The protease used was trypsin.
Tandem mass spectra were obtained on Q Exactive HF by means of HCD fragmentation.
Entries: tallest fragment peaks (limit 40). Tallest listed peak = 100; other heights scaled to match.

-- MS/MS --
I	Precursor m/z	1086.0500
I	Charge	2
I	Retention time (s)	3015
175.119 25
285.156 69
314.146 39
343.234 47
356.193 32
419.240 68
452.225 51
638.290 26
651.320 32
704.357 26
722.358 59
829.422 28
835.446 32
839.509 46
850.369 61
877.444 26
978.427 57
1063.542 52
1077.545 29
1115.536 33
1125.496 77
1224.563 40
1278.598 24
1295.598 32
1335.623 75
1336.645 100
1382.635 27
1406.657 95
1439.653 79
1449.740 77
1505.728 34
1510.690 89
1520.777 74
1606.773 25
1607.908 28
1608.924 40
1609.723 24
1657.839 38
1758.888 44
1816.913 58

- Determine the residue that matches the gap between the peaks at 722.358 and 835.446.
  The gap is 113.088, which matches leucine or isoleucine (L/I), residue mass 113.084.

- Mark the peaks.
    175.119 y1
  314.146 b3
  419.240 y3
  651.320 b6
  722.358 b7
  829.422 y14++
  835.446 b8
  877.444 y7
  1063.542 y9
  1077.545 precursor-NH3++
  1336.645 y11
  1449.740 y12
  1520.777 y13
  1657.839 y14
  1758.888 y15

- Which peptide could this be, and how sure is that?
  1) ANQVTHALC(+57.02)ISVTLEDFPR: secure, 99%
Apparently also in the isolation window: AGADTFVAGSAVFGAPDADGGYR (2+, m/z 1086.50): y4 452.225, y6 638.290, y8 850.369, y10 978.427, y11 1125.496, y12 1224.563, y13 1295.598, y14 1382.635, y15 1439.653, y16 1510.690